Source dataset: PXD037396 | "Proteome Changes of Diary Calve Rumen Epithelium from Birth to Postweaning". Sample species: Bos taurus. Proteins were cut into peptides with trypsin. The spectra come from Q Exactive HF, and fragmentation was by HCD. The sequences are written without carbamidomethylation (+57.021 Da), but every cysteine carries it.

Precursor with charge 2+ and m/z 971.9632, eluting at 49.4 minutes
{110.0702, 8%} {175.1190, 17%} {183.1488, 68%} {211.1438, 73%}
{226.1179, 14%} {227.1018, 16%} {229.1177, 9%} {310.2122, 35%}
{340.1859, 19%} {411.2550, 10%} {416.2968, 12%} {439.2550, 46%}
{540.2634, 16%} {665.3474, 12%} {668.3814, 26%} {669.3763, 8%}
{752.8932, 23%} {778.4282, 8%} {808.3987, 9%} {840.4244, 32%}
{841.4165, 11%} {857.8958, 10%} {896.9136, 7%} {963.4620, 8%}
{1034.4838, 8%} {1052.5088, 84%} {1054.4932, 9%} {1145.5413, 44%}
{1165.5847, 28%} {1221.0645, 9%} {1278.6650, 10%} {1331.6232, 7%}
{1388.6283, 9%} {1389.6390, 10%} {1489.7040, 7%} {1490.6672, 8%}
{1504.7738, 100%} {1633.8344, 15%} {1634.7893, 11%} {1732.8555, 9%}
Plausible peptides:
* IDPQTGWPFFVDHNNR [strong, 90%]
Chemical formula: C89H123N25O25
Error: -0.2 ppm
Cleavages seen: 7 of 15
Protein match: BAG family molecular chaperone regulator 3 (BAG3, F1MIU2)
Residues: 32-47
Species: Bos taurus
Order not shown by the fragments: I1-D2, P3-Q4, P8-D12, H13-N15
Fragment ions:
ion	m/z
imm(H)	110.0702
y1+	175.1190
b2+	229.1177
y4+	540.2634
y14++	857.8958
p-NH3++	963.4620
y9+	1145.5413
y10+	1331.6232
y11+	1388.6283
y11+ iso1	1389.6390
y12+	1489.7040